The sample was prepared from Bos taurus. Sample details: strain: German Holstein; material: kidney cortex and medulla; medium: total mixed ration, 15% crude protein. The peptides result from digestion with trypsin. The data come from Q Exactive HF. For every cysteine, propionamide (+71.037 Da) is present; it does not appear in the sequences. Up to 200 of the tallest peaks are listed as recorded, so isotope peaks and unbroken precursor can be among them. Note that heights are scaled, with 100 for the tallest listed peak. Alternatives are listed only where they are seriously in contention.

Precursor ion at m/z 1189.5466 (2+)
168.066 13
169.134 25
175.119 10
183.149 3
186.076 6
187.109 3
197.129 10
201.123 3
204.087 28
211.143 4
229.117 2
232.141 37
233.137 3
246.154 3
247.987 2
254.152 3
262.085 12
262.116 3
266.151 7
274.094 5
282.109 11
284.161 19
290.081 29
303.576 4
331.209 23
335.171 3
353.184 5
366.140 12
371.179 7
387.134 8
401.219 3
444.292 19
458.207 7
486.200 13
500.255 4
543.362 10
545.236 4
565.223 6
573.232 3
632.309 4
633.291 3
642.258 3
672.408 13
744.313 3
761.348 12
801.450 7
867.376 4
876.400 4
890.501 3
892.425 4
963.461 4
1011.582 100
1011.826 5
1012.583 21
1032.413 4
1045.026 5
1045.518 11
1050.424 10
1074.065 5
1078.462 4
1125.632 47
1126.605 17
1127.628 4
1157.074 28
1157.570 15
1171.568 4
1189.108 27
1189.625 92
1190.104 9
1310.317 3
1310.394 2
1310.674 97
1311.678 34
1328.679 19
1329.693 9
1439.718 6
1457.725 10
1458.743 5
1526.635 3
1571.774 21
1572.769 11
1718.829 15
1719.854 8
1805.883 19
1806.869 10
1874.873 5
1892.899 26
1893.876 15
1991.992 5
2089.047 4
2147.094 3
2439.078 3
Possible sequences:
1. DCPVSSFNEW(ox)DPLEEVIVGR (high)
Mods: oxidation on W10
Molecular formula: C104H156N26O36S
Calculated monoisotopic mass: 2377.0896 Da
Precursor mass error: -4.6 ppm
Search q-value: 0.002
From protein: Glycine amidinotransferase, mitochondrial (GATM, Q2HJ74)
Species: Bos taurus
Neutral mass: 2377.079 Da
Order taken from the database: D1-C2, P12-L13
Annotated peaks: y1 175.119 | y2 232.141 | y3 331.209 | y4 444.292 | y5 543.362 | y6 672.408 | y7 801.450 | y9 1011.582 | y10 1126.605 | y11 1328.679 | y12 1457.725 | y13 1571.774 | y14 1718.829 | y15 1805.883 | y16 1892.899 | y17 1991.992 | y18 2089.047 | y18++ 1045.026 | b2 290.081 | b3 387.134 | b4 486.200 | b5 573.232 | b9 1050.424 | y11-H2O 1310.674 | y12-H2O 1439.718 | y16-H2O 1874.873 | b6-H2O 642.258 | b9-H2O 1032.413 | a2 262.085 | a4 458.207 | a5 545.236 | internal PV-CO 169.134 | internal PL-CO 183.149 | internal VS 187.109 | internal PV 197.129 | internal EV-CO 201.123 | internal PL 211.143 | internal EV 229.117 | internal PVS-H2O 266.151 | internal PVS 284.161 | internal PVSSFN 632.309 | y9 13C 1012.583 | y11-H2O 13C 1311.678 | y11 13C 1329.693 | y13 13C 1572.769